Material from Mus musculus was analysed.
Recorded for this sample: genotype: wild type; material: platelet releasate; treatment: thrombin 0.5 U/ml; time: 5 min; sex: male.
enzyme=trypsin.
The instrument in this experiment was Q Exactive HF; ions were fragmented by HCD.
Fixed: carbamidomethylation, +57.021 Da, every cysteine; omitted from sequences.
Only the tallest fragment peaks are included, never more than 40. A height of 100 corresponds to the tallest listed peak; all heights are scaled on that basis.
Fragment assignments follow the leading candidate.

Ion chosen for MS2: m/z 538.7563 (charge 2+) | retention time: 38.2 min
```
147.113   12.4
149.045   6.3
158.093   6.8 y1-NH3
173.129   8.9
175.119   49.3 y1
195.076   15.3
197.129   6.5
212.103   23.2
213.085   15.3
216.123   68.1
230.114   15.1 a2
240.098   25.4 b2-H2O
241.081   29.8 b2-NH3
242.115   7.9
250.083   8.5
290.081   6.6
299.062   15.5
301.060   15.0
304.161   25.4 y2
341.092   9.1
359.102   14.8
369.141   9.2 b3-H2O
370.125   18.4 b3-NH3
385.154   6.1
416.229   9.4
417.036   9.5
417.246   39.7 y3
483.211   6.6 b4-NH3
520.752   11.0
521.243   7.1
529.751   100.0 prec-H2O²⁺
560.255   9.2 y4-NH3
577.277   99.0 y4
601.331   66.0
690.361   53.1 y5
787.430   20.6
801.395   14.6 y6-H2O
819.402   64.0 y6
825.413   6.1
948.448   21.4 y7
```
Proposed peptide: QEELCLER
Probability: 0.99
Chemical formula: C43H73N13O17S; Mass error: +1.1 ppm; Bonds covered: 7 of 7; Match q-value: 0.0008; From protein: Retinol-binding protein 4 (Rbp4, Q00724); Taxon: Mus musculus; Neutral mass: 1075.498 Da; Order not fixed by the main ion series: none